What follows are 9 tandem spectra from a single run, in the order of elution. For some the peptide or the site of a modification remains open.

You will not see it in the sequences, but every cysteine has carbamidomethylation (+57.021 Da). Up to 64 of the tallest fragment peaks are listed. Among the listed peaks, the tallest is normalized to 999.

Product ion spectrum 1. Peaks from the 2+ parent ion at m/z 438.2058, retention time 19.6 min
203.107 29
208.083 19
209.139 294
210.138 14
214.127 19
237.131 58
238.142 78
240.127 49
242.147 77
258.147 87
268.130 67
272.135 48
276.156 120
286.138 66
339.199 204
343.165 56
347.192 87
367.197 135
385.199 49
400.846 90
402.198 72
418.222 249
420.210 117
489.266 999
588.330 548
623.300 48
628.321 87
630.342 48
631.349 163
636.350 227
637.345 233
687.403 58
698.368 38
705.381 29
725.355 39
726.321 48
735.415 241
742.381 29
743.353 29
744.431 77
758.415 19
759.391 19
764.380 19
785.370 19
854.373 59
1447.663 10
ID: EEQAAAEK (prob. 60%)
Interpreted peaks:
203.107 29 ?
208.083 19 ?
209.139 294 ?
210.138 14 ?
214.127 19 ?
237.131 58 ?
238.142 78 ?
240.127 49 ?
242.147 77 ?
258.147 87 y2-H2O
268.130 67 ?
272.135 48 ?
276.156 120 y2
286.138 66 ?
339.199 204 ?
343.165 56 ?
347.192 87 y3
367.197 135 ?
385.199 49 ?
400.846 90 ?
402.198 72 ?
418.222 249 y4
420.210 117 ?
489.266 999 y5
588.330 548 ?
623.300 48 ?
628.321 87 ?
630.342 48 ?
631.349 163 ?
636.350 227 ?
637.345 233 ?
687.403 58 ?
698.368 38 ?
705.381 29 ?
725.355 39 ?
726.321 48 ?
735.415 241 ?
742.381 29 ?
743.353 29 ?
744.431 77 ?
758.415 19 ?
759.391 19 ?
764.380 19 ?
785.370 19 ?
854.373 59 ?
1447.663 10 ?

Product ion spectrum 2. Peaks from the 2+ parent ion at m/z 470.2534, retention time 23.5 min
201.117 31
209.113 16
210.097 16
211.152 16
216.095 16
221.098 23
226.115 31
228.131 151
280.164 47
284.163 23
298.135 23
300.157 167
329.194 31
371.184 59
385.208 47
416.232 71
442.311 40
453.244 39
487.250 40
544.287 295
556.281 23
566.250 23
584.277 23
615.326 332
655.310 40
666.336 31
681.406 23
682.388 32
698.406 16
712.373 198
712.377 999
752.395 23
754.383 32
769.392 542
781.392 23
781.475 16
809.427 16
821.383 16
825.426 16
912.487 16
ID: unidentified

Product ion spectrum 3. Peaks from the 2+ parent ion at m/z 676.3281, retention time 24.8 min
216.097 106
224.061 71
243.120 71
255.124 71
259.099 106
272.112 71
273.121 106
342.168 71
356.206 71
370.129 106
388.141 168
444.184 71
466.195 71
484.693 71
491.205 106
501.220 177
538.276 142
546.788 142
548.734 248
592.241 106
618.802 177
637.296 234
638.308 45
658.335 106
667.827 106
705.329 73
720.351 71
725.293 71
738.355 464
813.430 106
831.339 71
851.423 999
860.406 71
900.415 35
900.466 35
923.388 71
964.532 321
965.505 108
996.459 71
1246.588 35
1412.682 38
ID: DGSQILTSCKDK (prob. 90%)
Explained intensity: 53%; Backbone bonds with an ion: 5 of 11
Interpreted peaks:
216.097 106 int SQ
224.061 71 ?
243.120 71 ?
255.124 71 ?
259.099 106 ?
272.112 71 ?
273.121 106 int GSQ
342.168 71 ?
356.206 71 ?
370.129 106 b4-H2O
388.141 168 b4
444.184 71 ?
466.195 71 ?
484.693 71 ?
491.205 106 ?
501.220 177 ?
538.276 142 y9-NH3 2+
546.788 142 y9 2+
548.734 248 ?
592.241 106 ?
618.802 177 ?
637.296 234 y5
638.308 45 ?
658.335 106 ?
667.827 106 prec-NH3 2+
705.329 73 ?
720.351 71 ?
725.293 71 ?
738.355 464 y6
813.430 106 ?
831.339 71 ?
851.423 999 y7
860.406 71 ?
900.415 35 ?
900.466 35 ?
923.388 71 ?
964.532 321 y8
965.505 108 ?
996.459 71 ?
1246.588 35 ?
1412.682 38 ?

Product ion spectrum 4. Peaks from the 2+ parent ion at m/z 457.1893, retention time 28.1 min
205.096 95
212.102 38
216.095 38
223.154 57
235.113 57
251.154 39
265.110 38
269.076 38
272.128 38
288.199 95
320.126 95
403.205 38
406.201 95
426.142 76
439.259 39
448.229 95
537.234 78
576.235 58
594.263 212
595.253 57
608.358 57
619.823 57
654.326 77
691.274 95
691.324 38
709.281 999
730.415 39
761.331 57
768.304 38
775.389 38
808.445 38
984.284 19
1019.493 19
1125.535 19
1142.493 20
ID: unknown

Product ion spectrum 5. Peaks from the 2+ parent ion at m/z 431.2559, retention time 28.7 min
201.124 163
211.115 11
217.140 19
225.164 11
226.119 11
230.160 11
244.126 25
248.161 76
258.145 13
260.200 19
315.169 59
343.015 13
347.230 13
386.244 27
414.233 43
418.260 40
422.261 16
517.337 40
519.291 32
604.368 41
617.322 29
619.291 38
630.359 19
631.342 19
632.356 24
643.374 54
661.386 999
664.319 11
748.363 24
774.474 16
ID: SLSLNSIK (prob. 30%); else SLSLNSLK (prob. 30%)
Interpreted peaks (top candidate):
201.124 163 b2
211.115 11 ?
217.140 19 ?
225.164 11 ?
226.119 11 ?
230.160 11 ?
244.126 25 ?
248.161 76 ?
258.145 13 ?
260.200 19 y2
315.169 59 int SLN
343.015 13 ?
347.230 13 y3
386.244 27 ?
414.233 43 ?
418.260 40 ?
422.261 16 ?
517.337 40 ?
519.291 32 ?
604.368 41 ?
617.322 29 ?
619.291 38 ?
630.359 19 ?
631.342 19 ?
632.356 24 ?
643.374 54 y6-H2O
661.386 999 y6
664.319 11 ?
748.363 24 ?
774.474 16 y7

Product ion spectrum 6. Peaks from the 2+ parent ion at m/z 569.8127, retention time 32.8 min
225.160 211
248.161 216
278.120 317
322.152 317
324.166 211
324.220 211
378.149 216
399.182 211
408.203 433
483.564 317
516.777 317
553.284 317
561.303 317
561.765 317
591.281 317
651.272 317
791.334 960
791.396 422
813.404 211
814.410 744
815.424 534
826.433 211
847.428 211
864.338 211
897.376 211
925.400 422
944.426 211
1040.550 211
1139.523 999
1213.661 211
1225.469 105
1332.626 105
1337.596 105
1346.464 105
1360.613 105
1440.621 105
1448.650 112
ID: unknown

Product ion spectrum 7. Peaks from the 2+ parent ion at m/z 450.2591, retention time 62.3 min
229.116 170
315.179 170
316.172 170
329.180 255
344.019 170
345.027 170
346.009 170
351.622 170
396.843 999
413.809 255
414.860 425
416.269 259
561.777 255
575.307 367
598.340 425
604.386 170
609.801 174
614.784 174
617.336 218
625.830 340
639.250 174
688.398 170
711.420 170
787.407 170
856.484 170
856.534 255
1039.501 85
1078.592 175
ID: unknown

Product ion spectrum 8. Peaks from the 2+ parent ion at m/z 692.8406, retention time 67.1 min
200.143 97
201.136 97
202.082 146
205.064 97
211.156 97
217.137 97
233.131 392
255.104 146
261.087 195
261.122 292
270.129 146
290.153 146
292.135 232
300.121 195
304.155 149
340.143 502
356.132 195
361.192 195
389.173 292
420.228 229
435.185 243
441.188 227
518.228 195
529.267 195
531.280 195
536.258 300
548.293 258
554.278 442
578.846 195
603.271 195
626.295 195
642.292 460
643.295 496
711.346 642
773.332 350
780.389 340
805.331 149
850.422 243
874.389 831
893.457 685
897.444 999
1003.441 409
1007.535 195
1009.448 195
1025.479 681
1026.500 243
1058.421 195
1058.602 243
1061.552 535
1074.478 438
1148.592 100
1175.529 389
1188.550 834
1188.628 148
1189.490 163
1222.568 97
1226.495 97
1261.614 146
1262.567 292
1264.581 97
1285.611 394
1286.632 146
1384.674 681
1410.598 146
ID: VPYQWYLMER (prob. 95%)
Explained intensity: 27%; Backbone bonds with an ion: 6 of 9
Interpreted peaks:
200.143 97 ?
201.136 97 ?
202.082 146 ?
205.064 97 ?
211.156 97 ?
217.137 97 ?
233.131 392 ?
255.104 146 ?
261.087 195 ?
261.122 292 ?
270.129 146 ?
290.153 146 ?
292.135 232 ?
300.121 195 ?
304.155 149 ?
340.143 502 ?
356.132 195 ?
361.192 195 ?
389.173 292 ?
420.228 229 ?
435.185 243 ?
441.188 227 ?
518.228 195 ?
529.267 195 ?
531.280 195 ?
536.258 300 ?
548.293 258 y4
554.278 442 ?
578.846 195 ?
603.271 195 ?
626.295 195 ?
642.292 460 ?
643.295 496 y9 2+
711.346 642 y5
773.332 350 ?
780.389 340 ?
805.331 149 ?
850.422 243 ?
874.389 831 ?
893.457 685 ?
897.444 999 y6
1003.441 409 ?
1007.535 195 ?
1009.448 195 ?
1025.479 681 y7
1026.500 243 ?
1058.421 195 ?
1058.602 243 ?
1061.552 535 ?
1074.478 438 ?
1148.592 100 ?
1175.529 389 ?
1188.550 834 y8
1188.628 148 ?
1189.490 163 ?
1222.568 97 ?
1226.495 97 ?
1261.614 146 ?
1262.567 292 ?
1264.581 97 ?
1285.611 394 y9
1286.632 146 ?
1384.674 681 prec
1410.598 146 ?

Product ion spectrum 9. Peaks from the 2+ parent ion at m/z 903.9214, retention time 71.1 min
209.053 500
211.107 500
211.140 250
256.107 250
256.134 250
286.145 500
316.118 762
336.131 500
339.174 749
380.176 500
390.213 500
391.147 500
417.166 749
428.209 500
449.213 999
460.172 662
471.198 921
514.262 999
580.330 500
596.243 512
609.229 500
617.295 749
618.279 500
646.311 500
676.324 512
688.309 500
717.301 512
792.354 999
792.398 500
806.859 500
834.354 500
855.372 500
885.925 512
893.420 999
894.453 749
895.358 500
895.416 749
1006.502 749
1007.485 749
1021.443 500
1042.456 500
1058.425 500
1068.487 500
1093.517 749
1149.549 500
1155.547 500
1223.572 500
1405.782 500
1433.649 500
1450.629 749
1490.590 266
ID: no confident match

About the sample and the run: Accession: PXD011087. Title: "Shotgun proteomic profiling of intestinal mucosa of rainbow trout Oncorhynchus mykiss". The sample comes from Oncorhynchus mykiss. Posterior intestinal mucosa scraped, pooled from 3 fish, lysed in urea/thiourea/CHAPS buffer, FASP digestion with trypsin/Lys-C, iRT peptides spiked; microflow C18 LC on TripleTOF 5600+, information-dependent acquisition (Top-40) for library, SWATH for quantification. Sample details: material: posterior intestinal mucosa; treatment: mock exposure (sterile tryptic soya broth); time: 3 days post exposure; extract: FASP tryptic digest. Digestion was done with trypsin. The data come from TripleTOF 5600.